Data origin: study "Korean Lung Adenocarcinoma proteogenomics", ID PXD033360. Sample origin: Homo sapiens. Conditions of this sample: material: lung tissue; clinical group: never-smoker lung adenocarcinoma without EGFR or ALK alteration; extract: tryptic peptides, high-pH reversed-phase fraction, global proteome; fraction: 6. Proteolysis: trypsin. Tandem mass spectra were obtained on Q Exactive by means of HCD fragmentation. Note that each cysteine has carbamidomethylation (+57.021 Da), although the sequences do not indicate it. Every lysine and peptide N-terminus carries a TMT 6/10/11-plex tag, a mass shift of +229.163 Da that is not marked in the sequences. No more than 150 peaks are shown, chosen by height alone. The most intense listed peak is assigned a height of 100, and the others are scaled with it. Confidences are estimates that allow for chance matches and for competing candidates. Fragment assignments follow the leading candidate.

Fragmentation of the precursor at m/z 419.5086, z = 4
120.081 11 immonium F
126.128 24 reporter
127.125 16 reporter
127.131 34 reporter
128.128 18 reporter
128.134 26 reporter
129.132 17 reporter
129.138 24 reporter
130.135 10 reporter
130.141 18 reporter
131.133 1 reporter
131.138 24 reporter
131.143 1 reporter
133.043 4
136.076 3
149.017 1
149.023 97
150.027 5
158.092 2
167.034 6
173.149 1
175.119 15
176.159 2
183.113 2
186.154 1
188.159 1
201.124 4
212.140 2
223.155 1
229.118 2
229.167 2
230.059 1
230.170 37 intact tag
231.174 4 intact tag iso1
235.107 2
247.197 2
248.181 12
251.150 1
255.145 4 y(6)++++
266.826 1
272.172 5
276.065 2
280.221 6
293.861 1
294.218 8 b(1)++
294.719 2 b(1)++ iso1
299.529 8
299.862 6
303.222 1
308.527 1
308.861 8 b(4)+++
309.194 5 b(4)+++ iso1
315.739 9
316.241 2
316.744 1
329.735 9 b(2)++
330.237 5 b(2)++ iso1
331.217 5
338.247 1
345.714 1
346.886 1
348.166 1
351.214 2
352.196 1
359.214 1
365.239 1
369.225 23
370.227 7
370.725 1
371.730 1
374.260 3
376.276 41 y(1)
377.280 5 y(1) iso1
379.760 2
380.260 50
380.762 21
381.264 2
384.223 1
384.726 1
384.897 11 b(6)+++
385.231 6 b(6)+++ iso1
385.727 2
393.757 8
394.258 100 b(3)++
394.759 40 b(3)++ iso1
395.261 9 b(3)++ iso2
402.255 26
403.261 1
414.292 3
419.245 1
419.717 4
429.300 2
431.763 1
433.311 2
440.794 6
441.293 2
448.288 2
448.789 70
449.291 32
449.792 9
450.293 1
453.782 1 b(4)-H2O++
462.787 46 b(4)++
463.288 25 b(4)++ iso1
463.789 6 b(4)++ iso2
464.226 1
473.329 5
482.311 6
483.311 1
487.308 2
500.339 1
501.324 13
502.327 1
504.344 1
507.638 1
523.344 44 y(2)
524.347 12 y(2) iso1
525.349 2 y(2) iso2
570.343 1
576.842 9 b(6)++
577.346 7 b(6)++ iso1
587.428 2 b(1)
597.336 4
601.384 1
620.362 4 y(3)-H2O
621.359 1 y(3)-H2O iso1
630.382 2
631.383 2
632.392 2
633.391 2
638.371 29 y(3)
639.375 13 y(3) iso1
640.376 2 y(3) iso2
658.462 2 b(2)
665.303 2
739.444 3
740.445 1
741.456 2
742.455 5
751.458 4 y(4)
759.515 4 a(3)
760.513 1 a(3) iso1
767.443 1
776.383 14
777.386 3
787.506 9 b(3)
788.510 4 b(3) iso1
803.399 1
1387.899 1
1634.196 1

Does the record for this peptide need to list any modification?
No reportable modification.

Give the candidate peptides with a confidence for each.
KAEHLDFK 99%